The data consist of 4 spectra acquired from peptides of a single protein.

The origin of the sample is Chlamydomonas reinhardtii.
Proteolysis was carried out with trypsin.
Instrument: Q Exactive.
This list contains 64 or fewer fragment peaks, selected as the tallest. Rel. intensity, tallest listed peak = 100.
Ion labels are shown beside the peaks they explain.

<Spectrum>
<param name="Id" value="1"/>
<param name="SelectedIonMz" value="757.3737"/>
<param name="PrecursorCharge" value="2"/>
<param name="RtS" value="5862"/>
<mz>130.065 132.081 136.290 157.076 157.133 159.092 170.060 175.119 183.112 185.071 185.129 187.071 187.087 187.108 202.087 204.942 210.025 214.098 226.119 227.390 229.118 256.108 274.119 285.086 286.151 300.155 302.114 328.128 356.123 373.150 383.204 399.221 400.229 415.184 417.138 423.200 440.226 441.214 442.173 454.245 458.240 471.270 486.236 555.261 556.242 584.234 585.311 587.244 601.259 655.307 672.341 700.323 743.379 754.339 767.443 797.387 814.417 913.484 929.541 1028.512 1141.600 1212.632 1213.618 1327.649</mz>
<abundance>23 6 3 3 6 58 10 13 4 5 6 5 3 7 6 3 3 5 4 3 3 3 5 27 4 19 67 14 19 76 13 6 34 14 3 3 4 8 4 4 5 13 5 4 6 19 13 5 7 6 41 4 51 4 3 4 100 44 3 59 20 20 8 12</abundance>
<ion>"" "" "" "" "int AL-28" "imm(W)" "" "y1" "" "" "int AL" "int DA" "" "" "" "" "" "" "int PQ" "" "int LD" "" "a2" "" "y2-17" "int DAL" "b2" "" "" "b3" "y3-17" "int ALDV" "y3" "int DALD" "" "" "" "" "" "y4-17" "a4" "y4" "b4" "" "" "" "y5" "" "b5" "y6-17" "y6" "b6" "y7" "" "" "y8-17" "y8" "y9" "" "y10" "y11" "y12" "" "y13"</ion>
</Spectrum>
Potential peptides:
* WDALDVAASNAPQR (confidence 99%)

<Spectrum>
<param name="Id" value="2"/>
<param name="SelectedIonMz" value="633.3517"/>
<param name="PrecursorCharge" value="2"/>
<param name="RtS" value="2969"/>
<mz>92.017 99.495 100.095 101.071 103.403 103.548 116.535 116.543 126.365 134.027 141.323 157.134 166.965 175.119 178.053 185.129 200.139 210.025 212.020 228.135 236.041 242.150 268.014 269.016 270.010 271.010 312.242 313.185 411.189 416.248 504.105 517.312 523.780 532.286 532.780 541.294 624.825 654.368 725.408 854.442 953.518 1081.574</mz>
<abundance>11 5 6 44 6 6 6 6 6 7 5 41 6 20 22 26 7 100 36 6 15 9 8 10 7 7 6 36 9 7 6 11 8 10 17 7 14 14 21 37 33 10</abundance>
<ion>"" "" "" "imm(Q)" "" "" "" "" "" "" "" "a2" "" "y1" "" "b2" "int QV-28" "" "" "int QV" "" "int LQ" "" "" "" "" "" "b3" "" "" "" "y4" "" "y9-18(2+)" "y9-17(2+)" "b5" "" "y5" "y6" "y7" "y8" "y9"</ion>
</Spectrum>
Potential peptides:
* ALQVEAHTQLR (confidence 99%)

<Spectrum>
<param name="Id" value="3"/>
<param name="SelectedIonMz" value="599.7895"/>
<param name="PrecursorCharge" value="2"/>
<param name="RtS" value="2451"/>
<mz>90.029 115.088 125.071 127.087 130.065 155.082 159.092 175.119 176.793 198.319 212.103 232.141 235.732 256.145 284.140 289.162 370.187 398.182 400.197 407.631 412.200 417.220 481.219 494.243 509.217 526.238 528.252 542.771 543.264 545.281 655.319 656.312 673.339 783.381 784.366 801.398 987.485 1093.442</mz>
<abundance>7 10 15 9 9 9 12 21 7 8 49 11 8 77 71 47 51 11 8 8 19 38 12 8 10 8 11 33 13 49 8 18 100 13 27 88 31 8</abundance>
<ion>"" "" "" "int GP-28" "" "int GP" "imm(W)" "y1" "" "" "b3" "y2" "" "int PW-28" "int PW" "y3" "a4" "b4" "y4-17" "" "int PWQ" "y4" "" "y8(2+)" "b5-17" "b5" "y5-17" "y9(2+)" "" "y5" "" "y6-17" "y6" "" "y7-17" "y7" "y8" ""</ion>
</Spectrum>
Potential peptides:
* GGPWQQQQGGR (confidence 99%)

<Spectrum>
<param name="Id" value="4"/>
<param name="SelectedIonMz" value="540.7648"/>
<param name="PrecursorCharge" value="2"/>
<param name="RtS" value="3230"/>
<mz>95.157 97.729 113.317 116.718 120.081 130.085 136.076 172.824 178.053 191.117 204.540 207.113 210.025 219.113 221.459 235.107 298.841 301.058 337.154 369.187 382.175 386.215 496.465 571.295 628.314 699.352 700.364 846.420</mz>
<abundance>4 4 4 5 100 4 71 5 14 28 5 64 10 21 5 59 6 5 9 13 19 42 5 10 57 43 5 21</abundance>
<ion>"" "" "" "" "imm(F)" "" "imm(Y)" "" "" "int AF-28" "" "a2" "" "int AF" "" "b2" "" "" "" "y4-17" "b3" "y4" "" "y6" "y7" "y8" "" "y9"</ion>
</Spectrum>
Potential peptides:
* YAFAGGQPGGR (confidence 99%)

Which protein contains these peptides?
Uncharacterized protein (CHLRE_06g254600v5, A0A2K3DM91).

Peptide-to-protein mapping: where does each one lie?
GGPWQQQQGGR (144-154), WDALDVAASNAPQR (211-224), YAFAGGQPGGR (266-276), ALQVEAHTQLR (775-785).

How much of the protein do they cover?
Residue count: 47 covered of 999 total (5%).